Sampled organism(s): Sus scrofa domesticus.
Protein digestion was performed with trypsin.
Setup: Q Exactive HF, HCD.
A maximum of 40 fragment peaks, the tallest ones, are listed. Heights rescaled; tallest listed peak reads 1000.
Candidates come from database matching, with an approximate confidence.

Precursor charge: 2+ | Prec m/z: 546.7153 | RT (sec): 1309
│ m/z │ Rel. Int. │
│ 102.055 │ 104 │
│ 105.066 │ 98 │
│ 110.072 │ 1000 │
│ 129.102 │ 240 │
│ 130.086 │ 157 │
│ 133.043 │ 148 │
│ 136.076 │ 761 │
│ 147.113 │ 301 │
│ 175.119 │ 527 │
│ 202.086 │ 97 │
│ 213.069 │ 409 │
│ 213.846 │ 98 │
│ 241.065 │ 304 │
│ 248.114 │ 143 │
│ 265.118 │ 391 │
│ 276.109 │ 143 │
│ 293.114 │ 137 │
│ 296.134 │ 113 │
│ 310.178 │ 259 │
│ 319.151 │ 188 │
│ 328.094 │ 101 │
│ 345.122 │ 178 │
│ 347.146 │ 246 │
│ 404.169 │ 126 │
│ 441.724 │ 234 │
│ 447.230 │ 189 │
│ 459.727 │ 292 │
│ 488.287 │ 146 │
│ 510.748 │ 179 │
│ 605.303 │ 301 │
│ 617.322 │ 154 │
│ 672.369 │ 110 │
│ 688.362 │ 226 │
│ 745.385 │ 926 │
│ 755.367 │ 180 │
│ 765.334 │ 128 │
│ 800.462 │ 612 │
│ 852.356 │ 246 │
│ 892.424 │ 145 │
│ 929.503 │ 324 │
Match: C[Pyro-carbamidomethyl]PSC[Carbamidomethyl]GTHYK 0.75
Measured neutral mass: 1091.416 Da
What each peak is: 147.11 y1, 310.18 y2, 447.23 y3, 605.30 y5, 765.33 y6, 852.36 y7, 241.07 b2, 328.09 b3, 129.10 y1-H2O, 130.09 y1-NH3, 213.07 a2, 296.13 int. GTH, 345.12 int. PSC[Carbamidomethyl], 110.07 H immonium, 133.04 C(cam) immonium, 136.08 Y immonium